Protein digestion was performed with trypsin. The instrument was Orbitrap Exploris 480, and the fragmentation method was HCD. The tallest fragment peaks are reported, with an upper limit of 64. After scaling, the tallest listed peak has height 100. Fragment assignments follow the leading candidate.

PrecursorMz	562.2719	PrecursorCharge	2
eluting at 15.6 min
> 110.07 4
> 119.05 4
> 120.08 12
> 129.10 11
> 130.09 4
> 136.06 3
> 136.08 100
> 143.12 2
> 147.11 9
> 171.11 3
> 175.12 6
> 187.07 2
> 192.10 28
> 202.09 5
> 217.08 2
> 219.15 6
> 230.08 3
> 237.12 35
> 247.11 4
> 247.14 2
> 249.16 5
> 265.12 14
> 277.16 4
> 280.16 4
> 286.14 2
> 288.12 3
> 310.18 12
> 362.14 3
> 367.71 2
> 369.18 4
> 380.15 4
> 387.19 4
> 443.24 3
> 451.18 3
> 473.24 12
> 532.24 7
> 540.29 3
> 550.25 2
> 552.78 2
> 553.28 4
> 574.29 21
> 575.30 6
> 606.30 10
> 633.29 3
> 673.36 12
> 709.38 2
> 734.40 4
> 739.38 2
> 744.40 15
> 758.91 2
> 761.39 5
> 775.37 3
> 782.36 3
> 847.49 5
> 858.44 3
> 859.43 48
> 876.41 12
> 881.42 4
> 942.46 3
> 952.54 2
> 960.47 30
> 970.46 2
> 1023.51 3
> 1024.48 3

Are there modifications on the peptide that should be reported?
Negative.

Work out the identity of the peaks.
ion	m/z
y1+	147.11
y2+	310.18
y3+	473.24
y4+	574.29
y5+	673.36
y6+	744.40
y7+	859.43
y8+	960.47
b2+	265.12
b3+	380.15
b4+	451.18
b5+	550.25
y1-H2O+	129.10
y1-NH3+	130.09
y8-H2O+	942.46
b2-H2O+	247.11
b3-H2O+	362.14
b5-H2O+	532.24
b6-H2O+	633.29
a2+	237.12
AV-CO internal	143.12
AV internal	171.11
DA internal	187.07
TD internal	217.08
DAV internal	286.14
TDA internal	288.12
TDAV internal	387.19
imm(Y)	136.08

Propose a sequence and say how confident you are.
YTDAVTYYK
Conf.: secure

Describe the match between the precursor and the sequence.
Calculation gives m/z 562.2689, hence an error of +5.3 ppm.

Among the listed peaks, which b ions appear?
b2, b3, b4 and b5.

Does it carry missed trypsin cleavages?
Missed sites: 0.

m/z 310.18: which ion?
m/z 310.18, ion y2+, the last 2 residues (YK), charge 1+.